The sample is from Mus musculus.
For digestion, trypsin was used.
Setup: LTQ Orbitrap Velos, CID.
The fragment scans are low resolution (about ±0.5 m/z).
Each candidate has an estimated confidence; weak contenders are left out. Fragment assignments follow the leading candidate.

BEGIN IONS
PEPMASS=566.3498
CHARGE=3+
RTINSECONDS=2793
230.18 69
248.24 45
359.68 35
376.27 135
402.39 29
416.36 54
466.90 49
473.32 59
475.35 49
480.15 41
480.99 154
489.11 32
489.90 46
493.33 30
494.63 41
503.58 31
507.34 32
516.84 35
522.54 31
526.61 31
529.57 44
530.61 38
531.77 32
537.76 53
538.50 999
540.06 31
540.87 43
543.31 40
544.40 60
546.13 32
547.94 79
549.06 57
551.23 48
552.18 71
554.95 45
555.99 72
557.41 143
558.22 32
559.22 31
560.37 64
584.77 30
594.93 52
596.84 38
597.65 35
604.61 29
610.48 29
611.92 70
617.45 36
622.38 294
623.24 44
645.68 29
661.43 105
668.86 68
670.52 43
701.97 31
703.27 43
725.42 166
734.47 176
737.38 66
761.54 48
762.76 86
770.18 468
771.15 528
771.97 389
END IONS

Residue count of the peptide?
It has 8 residues.

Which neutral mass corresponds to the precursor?
Taking the proton mass 1.00728 off the m/z and then multiplying by 3 gives 1696.028 Da.

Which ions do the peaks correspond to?
y1 +K(tmt) = 376.27 | y2 +V = 475.35 | y3 +F = 622.38 | y4 +D = 737.38 | b4^2+ = 480.99 | b5^2+ +D = 538.50 | b7^2+ +FV = 661.43 | y3 isotope = 623.24

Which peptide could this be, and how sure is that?
(tmt)-MK(tmt)LEDFVK(tmt), confident, 99%

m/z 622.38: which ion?
Assignment for m/z 622.38: y3, i.e. the last 3 residues (FVK), charge 1+.